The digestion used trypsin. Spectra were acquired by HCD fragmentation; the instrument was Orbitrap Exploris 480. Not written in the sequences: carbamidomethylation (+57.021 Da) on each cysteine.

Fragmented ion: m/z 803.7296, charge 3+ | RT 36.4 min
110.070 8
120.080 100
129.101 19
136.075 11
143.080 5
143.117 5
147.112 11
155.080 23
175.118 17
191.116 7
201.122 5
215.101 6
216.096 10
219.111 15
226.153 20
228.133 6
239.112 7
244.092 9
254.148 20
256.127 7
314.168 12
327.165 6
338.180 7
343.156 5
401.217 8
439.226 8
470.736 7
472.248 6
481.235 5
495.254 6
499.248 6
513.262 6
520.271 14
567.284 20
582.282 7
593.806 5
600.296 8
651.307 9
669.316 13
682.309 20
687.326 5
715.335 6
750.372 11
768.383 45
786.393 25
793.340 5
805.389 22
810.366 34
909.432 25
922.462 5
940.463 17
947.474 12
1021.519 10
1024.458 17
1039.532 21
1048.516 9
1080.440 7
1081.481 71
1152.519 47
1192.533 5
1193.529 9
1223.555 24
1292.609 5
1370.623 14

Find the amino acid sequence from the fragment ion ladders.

The precursor's neutral mass is 2408.167 Da, given m/z 803.7296 and charge 3+.

Beginning at water plus a proton (19.018), read the y ions from the C-terminus:
y1 175.118: +156.100 = R
y2 338.180: +163.062 = Y
y3 439.226: +101.046 = T
y4 567.284: +128.058 = Q
y5 682.309: +115.025 = D
y6 810.366: +128.057 = Q
y7 909.432: +99.066 = V
y8 1024.458: +115.026 = D
y9 1081.481: +57.023 = G
y10 1152.519: +71.038 = A
y11 1223.555: +71.036 = A
y12 1370.623: +147.068 = F
The gap from the last y ion to the whole peptide (MH+) is 1038.55, which corresponds to an unassigned stretch

b series read N-terminus first; origin at a proton (1.007):
b(n) 256.127: +255.120 = an unassigned stretch
b(n) 327.165: +71.038 = A
b(n) 499.248: +172.083 = a gap that fits A + T (order open)
b(n) 600.296: +101.048 = T
b(n) 687.326: +87.030 = S
b(n) 786.393: +99.067 = V
b(n) 940.463: +154.070 = a gap that fits G + P (order open)
b(n) 1039.532: +99.069 = V

These singly charged ions give only part of the sequence: (255.120 Da)A(172.083 Da)TSV(154.070 Da)VFAAGDVQDQTYR.

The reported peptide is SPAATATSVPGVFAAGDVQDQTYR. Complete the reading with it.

- SPA: calculated 255.122, observed 255.120
- TA: calculated 172.085, observed 172.083
- PG: calculated 154.074, observed 154.070
Its calculated mass is 2408.161 Da, and the precursor gives 2408.167.

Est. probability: 98%
Assignments: 120.080 -> imm(F), 136.075 -> imm(Y), 143.080 -> internal-AA, 155.080 -> internal-PG, 175.118 -> y1, 191.116 -> internal-FA-CO, 215.101 -> internal-DV, 216.096 -> internal-QD-CO, 219.111 -> internal-FA, 228.133 -> a3, 244.092 -> internal-QD, 254.148 -> internal-VPG, 256.127 -> b3, 327.165 -> b4, 338.180 -> y2, 343.156 -> internal-DVQ, 401.217 -> internal-PGVF, 439.226 -> y3, 472.248 -> internal-PGVFA, 481.235 -> b6-H2O, 499.248 -> b6, 513.262 -> internal-PAATAT, 567.284 -> y4, 582.282 -> b7-H2O, 600.296 -> b7, 669.316 -> b8-H2O, 682.309 -> y5, 687.326 -> b8, 768.383 -> b9-H2O, 786.393 -> b9, 793.340 -> y6-NH3, 810.366 -> y6, 909.432 -> y7, 922.462 -> b11-H2O, 940.463 -> b11, 1021.519 -> b12-H2O, 1024.458 -> y8, 1039.532 -> b12, 1081.481 -> y9, 1152.519 -> y10, 1223.555 -> y11, 1370.623 -> y12